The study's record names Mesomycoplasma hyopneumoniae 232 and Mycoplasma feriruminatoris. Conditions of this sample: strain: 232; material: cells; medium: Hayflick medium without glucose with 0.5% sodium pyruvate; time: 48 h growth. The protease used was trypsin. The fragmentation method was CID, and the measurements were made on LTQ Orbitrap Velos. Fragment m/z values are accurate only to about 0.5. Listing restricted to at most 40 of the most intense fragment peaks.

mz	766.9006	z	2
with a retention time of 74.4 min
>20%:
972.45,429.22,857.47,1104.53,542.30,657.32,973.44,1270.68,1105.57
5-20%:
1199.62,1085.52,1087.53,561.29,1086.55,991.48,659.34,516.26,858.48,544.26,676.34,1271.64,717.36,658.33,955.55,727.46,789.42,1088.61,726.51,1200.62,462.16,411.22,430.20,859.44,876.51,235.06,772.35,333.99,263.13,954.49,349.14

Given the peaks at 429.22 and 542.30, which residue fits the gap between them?
The spacing of 113.08 matches leucine or isoleucine (L/I), whose residue mass is 113.08.

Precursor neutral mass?
With 1.00728 as the proton mass, (m/z − 1.00728) × 2 = 1531.787 Da.

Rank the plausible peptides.
1. VYANLDLSDIPGGAK (prob. 99%)

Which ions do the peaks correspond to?
235.06  a2+
263.13  b2+
411.22  y5-H2O+
429.22  y5+
542.30  y6+
544.26  b5-NH3+
561.29  b5+
657.32  y7+
659.34  b6-NH3+
676.34  b6+
717.36  y14++
726.51  y8-H2O+
727.46  y8-NH3+
772.35  b7-NH3+
789.42  b7+
857.47  y9+
858.48  y9+ isotope
876.51  b8+
954.49  y10-H2O+
955.55  y10-NH3+
972.45  y10+
991.48  b9+
1085.52  y11+
1087.53  b10-NH3+
1088.61  b10-NH3+ isotope
1104.53  b10+
1105.57  b10+ isotope
1199.62  y12+
1200.62  y12+ isotope
1270.68  y13+
1271.64  y13+ isotope